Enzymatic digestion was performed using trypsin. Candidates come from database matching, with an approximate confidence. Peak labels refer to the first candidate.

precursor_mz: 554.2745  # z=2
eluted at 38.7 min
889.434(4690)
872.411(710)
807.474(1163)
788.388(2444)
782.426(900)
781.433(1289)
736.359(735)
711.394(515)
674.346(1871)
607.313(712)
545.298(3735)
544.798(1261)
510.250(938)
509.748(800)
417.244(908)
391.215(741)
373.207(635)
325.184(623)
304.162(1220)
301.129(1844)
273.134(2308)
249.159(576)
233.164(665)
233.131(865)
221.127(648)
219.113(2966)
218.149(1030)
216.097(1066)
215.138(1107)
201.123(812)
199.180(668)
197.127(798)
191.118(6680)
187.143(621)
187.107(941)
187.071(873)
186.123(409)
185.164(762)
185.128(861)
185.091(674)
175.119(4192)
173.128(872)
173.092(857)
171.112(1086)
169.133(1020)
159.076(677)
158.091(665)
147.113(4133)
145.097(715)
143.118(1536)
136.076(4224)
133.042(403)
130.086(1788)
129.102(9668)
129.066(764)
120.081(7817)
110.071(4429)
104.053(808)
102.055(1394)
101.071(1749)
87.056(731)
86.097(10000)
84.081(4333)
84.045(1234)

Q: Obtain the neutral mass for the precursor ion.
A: M = (m/z − 1.00728) × 2 = 1106.534 Da.

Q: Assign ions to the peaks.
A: y1 at 175.119 | y2 at 304.162 | y3 at 417.244 | y4 at 545.298 | y5 at 674.346 | y6 at 788.388 | y7 at 889.434 | b2 at 219.113 | y1-NH3 at 158.091 | y7-NH3 at 872.411 | y8-H2O^2 at 509.748 | y8-NH3^2 at 510.250 | a2 at 191.118 | int(TN) at 216.097 | imm. E-H2O at 84.045 | imm. L/I at 86.097 | imm. N at 87.056 | imm. Q at 101.071 | imm. E at 102.055 | imm. F at 120.081

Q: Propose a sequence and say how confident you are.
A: AFTNEQLER, confident

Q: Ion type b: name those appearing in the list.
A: b2.

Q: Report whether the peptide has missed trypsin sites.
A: It has none.

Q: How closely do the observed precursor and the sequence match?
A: -1.1 ppm, based on a calculated m/z of 554.2751.

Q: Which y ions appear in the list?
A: y1, y2, y3, y4, y5, y6 and y7.